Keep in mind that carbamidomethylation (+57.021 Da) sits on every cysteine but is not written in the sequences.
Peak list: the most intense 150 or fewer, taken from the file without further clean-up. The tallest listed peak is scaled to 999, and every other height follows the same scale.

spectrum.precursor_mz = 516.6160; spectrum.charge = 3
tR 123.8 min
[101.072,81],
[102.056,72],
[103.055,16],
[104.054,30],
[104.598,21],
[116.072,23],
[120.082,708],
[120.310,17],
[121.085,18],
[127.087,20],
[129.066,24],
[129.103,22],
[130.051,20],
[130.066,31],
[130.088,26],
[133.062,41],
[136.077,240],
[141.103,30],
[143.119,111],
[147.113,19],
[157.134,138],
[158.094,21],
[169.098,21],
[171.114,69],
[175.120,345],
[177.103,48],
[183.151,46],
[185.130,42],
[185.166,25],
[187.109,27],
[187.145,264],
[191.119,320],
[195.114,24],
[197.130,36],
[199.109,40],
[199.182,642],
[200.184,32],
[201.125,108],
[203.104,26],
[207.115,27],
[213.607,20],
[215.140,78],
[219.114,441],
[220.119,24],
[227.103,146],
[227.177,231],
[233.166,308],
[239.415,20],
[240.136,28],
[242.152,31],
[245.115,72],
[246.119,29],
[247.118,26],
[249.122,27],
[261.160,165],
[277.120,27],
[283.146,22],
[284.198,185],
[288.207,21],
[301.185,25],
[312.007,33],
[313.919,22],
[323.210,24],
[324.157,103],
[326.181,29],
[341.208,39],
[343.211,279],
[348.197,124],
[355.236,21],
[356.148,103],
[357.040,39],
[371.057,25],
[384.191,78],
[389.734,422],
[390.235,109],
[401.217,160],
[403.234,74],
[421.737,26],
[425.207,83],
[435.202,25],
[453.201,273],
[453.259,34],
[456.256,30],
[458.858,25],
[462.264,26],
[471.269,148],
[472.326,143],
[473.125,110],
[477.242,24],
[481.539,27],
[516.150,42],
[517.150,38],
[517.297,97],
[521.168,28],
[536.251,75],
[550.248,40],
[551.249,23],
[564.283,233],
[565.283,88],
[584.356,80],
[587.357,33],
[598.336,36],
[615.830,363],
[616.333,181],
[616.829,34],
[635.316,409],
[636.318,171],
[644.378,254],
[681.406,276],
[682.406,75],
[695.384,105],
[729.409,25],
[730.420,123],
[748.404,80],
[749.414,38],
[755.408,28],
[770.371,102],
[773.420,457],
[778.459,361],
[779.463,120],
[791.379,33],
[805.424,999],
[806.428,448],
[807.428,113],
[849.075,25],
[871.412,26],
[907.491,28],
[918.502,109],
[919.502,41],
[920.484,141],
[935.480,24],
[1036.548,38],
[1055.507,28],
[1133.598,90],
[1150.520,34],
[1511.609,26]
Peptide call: AFVPPEEPPLQPAR (confidence 99%)
Modifications: none
Elemental formula: C72H110N18O20
Backbone bonds with an ion: 10 of 13
Protein's organism: Homo sapiens
Stretches of unproven order: A1-F2, P12-A13
Peak identities:
ion	m/z
y1+ +R	175.120
y3+ +PA	343.211
y4+ +Q	471.269
y5+ +L	584.356
y6+ +P	681.406
y6++	341.208
y7+ +P	778.459
y7++	389.734
y9+ +EE	1036.548
y10+ +P	1133.598
y11++ +P	615.830
b2+ +AF	219.114
b7+	770.371
y1-NH3+	158.094
y3-NH3+	326.181
y4-H2O+	453.259
a2+	191.119
int PPE	324.157
int PEE	356.148
int PPEE	453.201
imm(Q)	101.072
imm(E)	102.056
imm(F)	120.082
imm(F) 13C	121.085
b2+ 13C	220.119
y7++ 13C	390.235
y11++ 13C	616.333
y11++ 13C2	616.829
y6+ 13C	682.406
y7+ 13C	779.463

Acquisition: Sample organism: Homo sapiens. Sample details: method: Q Exactive, LC-MS/MS. Fragmentation was done with HCD.